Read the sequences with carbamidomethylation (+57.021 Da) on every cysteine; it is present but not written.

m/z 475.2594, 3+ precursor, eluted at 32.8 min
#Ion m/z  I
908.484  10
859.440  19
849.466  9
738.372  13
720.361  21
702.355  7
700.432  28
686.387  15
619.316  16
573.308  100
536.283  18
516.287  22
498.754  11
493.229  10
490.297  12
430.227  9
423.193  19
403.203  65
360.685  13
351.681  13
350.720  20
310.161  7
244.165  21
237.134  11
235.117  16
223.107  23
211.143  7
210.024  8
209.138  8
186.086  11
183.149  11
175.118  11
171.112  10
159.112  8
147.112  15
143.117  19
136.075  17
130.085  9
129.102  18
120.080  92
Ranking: {"HVGEITTLGLGGNR": "99%"}
Formula: C60H102N20O20
Mass error: -1.1 ppm
Backbone bonds with an ion: 8 of 13
Precursor neutral mass: 1422.756 Da
Assignments: 143.117 -> int LG-CO, 171.112 -> int LG, 175.118 -> y1, 209.138 -> a2, 237.134 -> b2, 310.161 -> b6-H2O²⁺, 360.685 -> b7-H2O²⁺, 403.203 -> y4, 423.193 -> b4, 516.287 -> y5, 536.283 -> b5, 573.308 -> y6, 619.316 -> b6-H2O, 686.387 -> y7, 720.361 -> b7-H2O, 738.372 -> b7, 908.484 -> b9

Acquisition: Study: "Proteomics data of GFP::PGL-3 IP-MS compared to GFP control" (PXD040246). Sample: Caenorhabditis elegans. Embryo extracts incubated with GFP-Trap beads, washed, boiled in SDS buffer, SDS-PAGE and in-gel digestion; nanoLC (C18, 73-min gradient) on Orbitrap Exploris 480 with FAIMS Pro (CV -45/-65), DDA, label-free quantification. The sample: material: embryos; treatment: heat stress (26 °C); extract: GFP-Trap immunoprecipitation. Protease used: trypsin. Mass spectrometer: Orbitrap Exploris 480. Fragmentation method: HCD.